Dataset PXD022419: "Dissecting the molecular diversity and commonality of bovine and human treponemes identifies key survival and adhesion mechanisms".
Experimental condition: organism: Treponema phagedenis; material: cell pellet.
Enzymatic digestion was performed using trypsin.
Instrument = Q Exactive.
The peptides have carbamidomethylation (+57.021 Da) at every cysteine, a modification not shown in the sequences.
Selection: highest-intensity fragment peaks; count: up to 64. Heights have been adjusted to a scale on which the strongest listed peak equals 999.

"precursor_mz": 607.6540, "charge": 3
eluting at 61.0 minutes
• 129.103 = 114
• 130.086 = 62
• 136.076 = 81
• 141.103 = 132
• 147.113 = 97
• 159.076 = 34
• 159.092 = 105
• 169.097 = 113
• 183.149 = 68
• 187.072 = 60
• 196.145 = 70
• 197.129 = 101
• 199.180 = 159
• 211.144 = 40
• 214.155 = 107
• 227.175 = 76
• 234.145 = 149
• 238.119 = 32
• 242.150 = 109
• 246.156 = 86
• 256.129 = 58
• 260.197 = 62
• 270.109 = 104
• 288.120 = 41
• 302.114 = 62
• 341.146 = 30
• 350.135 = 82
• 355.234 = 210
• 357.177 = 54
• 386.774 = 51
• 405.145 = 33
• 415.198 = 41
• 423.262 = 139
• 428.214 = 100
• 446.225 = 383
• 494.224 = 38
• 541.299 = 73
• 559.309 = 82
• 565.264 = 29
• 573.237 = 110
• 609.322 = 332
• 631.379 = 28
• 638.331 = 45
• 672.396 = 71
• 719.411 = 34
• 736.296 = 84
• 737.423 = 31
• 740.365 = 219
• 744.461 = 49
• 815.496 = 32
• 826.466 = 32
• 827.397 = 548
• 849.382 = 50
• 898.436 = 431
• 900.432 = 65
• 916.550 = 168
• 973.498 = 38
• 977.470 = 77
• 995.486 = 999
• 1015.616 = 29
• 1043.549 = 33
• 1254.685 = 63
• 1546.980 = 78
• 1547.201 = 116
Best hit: ILQLGETAPASMGEYLK
P(correct): 99%
PTMs: none; Theoretical neutral mass: 1819.9390 Da; Share of listed intensity explained: 66%; Precursor neutral mass: 1819.940 Da; Order not shown by the fragments: L4-A8, G13-E14
Peak annotations: y1 = 147.11, y2 = 260.20, y3 = 423.26, y5 = 609.32, y6 = 740.37, y7 = 827.40, y8 = 898.44, y9 = 995.49, b2 = 227.18, b3 = 355.23, b8 = 826.47, y1-H2O = 129.10, y1-NH3 = 130.09, y9-H2O = 977.47, b7-H2O = 737.42, a2 = 199.18, int(AP-CO) = 141.10, int(AS) = 159.08, int(AP) = 169.10, int(GE) = 187.07, int(LQ-CO) = 214.16, int(PAS-H2O) = 238.12, int(LQ) = 242.15, int(PAS) = 256.13, int(GET-H2O) = 270.11, int(GET) = 288.12, int(GEY) = 350.14, int(SMGE) = 405.15, int(QLGE) = 428.21, int(PASMGE) = 573.24, Y immonium = 136.08